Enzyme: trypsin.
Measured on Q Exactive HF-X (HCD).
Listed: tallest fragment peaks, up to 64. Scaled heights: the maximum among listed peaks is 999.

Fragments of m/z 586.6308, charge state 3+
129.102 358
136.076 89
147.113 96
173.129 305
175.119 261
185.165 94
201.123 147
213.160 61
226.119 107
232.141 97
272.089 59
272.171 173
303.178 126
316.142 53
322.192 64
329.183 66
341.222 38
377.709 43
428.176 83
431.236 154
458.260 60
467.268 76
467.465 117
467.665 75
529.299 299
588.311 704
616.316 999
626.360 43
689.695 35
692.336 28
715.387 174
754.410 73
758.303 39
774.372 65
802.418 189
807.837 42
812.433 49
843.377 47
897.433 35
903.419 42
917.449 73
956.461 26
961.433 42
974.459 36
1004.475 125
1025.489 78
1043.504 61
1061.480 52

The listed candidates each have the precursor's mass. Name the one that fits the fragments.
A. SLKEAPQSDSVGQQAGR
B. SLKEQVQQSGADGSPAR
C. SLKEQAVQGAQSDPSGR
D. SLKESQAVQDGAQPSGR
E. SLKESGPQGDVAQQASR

Choose A, SLKEAPQSDSVGQQAGR. The b and y ion matches total 16 for A, 3 for B, 5 for C, 4 for D and 3 for E.

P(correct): 99%
Annotation:
616.316: y(6)
173.129: a(2)
529.299: b(5)
175.119: y(1)
802.418: y(8)
715.387: y(7)
431.236: y(4)
201.123: b(2)
303.178: y(3)
1004.475: y(10)
226.119: internal-PQ
232.141: y(2)
428.176: internal-PQSD
1025.489: b(10)-H2O
754.410: b(7)
917.449: y(9)
329.183: internal-KEA
1043.504: b(10)
458.260: b(4)
377.709: b(7)++
956.461: b(9)